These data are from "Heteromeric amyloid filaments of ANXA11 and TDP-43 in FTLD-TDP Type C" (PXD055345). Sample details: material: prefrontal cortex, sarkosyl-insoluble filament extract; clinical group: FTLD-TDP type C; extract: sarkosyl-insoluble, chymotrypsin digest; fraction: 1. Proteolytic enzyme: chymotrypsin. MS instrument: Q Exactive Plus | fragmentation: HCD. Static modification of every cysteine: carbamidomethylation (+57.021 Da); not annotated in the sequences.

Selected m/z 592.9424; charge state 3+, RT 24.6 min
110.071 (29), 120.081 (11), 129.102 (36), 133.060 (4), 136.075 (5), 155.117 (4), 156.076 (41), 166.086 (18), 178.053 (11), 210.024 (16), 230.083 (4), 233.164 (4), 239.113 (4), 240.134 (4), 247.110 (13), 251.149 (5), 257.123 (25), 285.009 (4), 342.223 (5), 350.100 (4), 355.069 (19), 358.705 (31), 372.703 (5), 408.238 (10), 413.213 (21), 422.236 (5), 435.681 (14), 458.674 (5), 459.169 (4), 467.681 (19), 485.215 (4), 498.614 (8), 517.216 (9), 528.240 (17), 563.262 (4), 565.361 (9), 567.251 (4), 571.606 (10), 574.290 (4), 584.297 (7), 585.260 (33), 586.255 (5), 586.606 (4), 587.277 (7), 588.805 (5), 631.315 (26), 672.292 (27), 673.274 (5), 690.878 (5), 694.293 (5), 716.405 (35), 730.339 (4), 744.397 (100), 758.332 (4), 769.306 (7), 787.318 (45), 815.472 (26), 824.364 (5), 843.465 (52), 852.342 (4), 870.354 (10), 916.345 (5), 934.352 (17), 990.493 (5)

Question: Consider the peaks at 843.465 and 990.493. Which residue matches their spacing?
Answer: For a gap of 147.028, the match is methionine (M) with oxidation, with residue mass 147.035.

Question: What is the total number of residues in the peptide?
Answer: Length: 18 residues.

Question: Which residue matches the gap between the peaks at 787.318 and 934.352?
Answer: The gap comes to 147.034. The residue that fits is methionine (M) with oxidation, residue mass 147.035.

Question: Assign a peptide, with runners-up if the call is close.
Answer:
* ASGRTTGIVM(ox)DSGDGVTH | 0.99

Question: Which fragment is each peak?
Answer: imm. H = 110.07 | y1 = 156.08 | y2-H2O = 239.11 | internal VM(ox) = 247.11 | y2 = 257.12 | internal M(ox)DS = 350.10 | b8(2+) = 372.70 | y4 = 413.21 | b9(2+) = 422.24 | y9-CH4SO(2+) = 435.68 | y9-H2O(2+) = 458.67 | y9(2+) = 467.68 | y10-CH4SO(2+) = 485.22 | y10(2+) = 517.22 | y5 = 528.24 | y6-H2O = 567.25 | parent-CH4SO(3+) = 571.61 | b6 = 574.29 | y6 = 585.26 | b7 = 631.32 | y7 = 672.29 | a8 = 716.41 | b8 = 744.40 | y8-H2O = 769.31 | y8 = 787.32 | a9 = 815.47 | b9 = 843.47 | y9-CH4SO = 870.35 | y9-H2O = 916.35 | y9 = 934.35 | b10 = 990.49

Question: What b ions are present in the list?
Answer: b6, b7, b8, b9 and b10.